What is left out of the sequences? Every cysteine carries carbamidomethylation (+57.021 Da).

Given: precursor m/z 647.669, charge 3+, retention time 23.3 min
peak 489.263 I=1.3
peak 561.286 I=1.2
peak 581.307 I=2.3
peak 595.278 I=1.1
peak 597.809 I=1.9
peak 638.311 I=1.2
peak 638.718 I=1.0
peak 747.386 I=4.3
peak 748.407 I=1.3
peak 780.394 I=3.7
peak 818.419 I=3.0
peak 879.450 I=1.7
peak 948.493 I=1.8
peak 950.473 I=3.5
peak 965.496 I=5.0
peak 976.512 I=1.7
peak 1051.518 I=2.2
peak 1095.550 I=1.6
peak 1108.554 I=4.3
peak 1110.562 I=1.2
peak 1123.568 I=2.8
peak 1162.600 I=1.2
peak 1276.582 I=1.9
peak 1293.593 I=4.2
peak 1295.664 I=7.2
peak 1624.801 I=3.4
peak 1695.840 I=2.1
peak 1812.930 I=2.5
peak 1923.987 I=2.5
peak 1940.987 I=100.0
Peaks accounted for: 561.286 y(5) | 747.386 y(7) | 818.419 y(8) | 965.496 y(9) | 581.307 y(11)^2+ | 1812.930 y(17) | 595.278 b(6) | 780.394 b(8) | 976.512 b(10) | 1123.568 b(11) | 597.809 b(12)^2+ | 1624.801 b(16) | 1695.840 b(17) | 1940.987 p
Peptide candidates:
#1 AGSEHLGKPVFASVEDAVK (0.99)
Mods: none | Theoretical neutral mass: 1940.0003 Da | Intensity explained: 78% | Bond coverage: 9 of 18 | Species: Periconia digitata | Stretches of unproven order: A1-G2, S3-L6, G7-K8, P9-V10, S13-V14, E15-D16, V18-K19

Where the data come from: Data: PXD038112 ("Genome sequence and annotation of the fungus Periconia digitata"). The sample originates from Periconia digitata. Sample details: strain: Y3 (CNCM I-4278); material: mycelium. The proteins were cleaved with trypsin. The spectra were recorded on timsTOF Pro.